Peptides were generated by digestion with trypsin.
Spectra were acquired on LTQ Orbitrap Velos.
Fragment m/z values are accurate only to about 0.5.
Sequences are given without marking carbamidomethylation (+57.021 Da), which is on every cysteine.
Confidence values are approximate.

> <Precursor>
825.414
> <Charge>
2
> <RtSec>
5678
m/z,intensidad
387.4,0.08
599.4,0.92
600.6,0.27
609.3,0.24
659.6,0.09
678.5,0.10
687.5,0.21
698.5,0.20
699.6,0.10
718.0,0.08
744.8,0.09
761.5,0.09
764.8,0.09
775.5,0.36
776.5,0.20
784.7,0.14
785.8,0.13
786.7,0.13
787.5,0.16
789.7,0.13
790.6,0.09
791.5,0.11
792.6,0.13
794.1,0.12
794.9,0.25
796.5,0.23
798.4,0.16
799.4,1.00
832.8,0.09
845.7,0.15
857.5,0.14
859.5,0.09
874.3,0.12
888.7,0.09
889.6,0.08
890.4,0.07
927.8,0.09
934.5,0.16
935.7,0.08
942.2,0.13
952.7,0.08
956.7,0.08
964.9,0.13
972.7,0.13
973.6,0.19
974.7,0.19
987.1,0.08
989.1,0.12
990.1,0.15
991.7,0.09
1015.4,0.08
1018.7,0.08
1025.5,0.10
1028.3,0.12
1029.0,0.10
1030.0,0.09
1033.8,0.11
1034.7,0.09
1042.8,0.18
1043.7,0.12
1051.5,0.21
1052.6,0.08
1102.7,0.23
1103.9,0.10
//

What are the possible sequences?
EFTGLEQM[Oxidation]VPDVIR - confident

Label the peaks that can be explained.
[(387.4, "y3"), (599.4, "y5"), (600.6, "y5 M+1"), (687.5, "y12^2+"), (698.5, "y6"), (699.6, "y6 M+1"), (973.6, "y8"), (1051.5, "b9"), (1052.6, "b9 M+1"), (1102.7, "y9"), (1103.9, "y9 M+1")]

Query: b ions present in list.
b9.